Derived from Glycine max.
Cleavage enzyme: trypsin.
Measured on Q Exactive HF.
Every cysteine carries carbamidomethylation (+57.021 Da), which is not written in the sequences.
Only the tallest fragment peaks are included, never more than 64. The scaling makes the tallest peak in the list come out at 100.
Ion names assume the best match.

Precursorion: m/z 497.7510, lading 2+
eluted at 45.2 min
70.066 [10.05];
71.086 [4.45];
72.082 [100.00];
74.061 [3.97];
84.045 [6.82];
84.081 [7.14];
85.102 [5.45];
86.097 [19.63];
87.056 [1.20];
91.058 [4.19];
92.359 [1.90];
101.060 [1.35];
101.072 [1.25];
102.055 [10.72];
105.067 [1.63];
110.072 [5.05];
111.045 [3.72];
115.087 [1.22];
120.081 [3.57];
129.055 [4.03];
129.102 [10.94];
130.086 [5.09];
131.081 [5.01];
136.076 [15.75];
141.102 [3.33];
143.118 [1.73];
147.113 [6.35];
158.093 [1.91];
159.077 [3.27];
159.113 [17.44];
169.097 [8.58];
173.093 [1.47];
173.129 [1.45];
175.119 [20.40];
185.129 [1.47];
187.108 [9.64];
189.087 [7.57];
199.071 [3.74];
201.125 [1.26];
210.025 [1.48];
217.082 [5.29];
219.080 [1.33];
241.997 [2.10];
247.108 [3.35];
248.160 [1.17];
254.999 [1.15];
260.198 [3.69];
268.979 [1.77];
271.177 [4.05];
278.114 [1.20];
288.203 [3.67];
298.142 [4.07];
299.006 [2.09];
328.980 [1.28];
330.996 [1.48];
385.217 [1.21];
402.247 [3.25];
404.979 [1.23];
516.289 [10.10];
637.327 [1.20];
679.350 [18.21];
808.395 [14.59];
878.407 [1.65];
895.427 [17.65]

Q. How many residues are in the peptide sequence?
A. The peptide has 8 residues.

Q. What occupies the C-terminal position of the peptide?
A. R, arginine.

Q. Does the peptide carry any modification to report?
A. No.

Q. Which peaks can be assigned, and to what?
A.
175.119,y1 +R
288.203,y2 +I
402.247,y3 +N
516.289,y4 +N
679.350,y5 +Y
808.395,y6 +E
895.427,y7 +S
187.108,b2 +VS
158.093,y1-NH3
271.177,y2-NH3
385.217,y3-NH3
878.407,y7-NH3
169.097,b2-H2O
298.142,b3-H2O
159.113,a2
189.087,int. SE-CO
199.071,int. SE-H2O
217.082,int. SE
278.114,int. YN
72.082,imm(V)
84.045,imm(E-H2O)
86.097,imm(L/I)
87.056,imm(N)
102.055,imm(E)
136.076,imm(Y)

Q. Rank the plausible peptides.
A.
1) VSEYNNIR | 0.99

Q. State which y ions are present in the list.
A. y1, y2, y3, y4, y5, y6 and y7.

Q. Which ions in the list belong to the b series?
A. b2.

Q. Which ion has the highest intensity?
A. m/z 72.082, ion imm(V), the immonium ion of valine.